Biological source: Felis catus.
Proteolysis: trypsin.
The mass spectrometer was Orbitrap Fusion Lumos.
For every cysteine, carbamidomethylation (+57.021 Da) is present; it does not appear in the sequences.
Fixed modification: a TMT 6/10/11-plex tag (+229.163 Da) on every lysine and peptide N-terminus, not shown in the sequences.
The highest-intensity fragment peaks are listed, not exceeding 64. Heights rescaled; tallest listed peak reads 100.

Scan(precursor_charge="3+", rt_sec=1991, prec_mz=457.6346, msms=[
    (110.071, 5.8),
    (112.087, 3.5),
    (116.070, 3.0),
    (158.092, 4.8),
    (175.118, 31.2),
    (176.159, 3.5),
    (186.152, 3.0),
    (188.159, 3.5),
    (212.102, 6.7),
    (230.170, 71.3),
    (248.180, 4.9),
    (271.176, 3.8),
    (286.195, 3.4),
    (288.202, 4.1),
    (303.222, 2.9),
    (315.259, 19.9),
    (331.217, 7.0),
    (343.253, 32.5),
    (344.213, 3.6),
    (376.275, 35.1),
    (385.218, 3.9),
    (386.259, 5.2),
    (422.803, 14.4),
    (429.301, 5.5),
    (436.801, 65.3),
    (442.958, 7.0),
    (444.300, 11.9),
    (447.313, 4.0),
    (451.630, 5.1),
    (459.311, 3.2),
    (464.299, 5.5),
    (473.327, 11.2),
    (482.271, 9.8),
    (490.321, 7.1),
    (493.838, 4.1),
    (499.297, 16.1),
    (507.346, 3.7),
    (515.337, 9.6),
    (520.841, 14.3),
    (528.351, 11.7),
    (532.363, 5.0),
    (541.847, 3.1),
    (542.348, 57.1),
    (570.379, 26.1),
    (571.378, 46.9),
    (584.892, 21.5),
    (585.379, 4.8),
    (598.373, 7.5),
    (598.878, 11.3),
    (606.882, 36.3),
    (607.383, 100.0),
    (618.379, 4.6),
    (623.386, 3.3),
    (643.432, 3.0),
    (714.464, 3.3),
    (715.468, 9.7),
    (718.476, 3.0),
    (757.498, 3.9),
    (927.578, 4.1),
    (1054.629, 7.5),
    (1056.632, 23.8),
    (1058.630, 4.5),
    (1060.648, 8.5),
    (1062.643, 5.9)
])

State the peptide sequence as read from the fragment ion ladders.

The neutral mass calculated from the precursor m/z 457.6346 and charge 3+ is 1369.882 Da.

y series, read from the C-terminus, beginning at water plus a proton (19.018):
y1 175.118: +156.100 = R
y2 288.202: +113.084 = L/I
y4 499.297: +211.095 = a gap that fits N + P (order open)
Going from the last y ion to the whole peptide (MH+): 871.59 = an unread stretch

b series, reading in from the N-terminus, initial value a proton (1.007):
b1 331.217: +330.210 = T with the terminal +229.16
b2 444.300: +113.083 = L/I
b3 515.337: +71.037 = A

The complement of y 499.297 lies 357.26 from b 515.337: K(+229.16)

Combined: TLAK[gap 211.095]LR. These steps give only the mass of each gap. Mass does not tell L from I, so L stands for either.

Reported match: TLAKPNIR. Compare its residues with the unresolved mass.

- PN: calculated 211.096, observed 211.095
The whole peptide comes to 1369.881 Da, against 1369.882 measured.

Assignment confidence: 0.99
Peak identities: 112.087 = immonium R-NH3, 158.092 = y1-NH3, 175.118 = y1, 230.170 = whole tag, 271.176 = y2-NH3, 288.202 = y2, 303.222 = a1, 331.217 = b1, 385.218 = y3-NH3, 436.801 = b4(2+), 444.300 = b2, 451.630 = prec-H2O(3+), 464.299 = y6(2+), 482.271 = y4-NH3, 499.297 = y4, 515.337 = b3, 520.841 = y7(2+), 542.348 = b6(2+)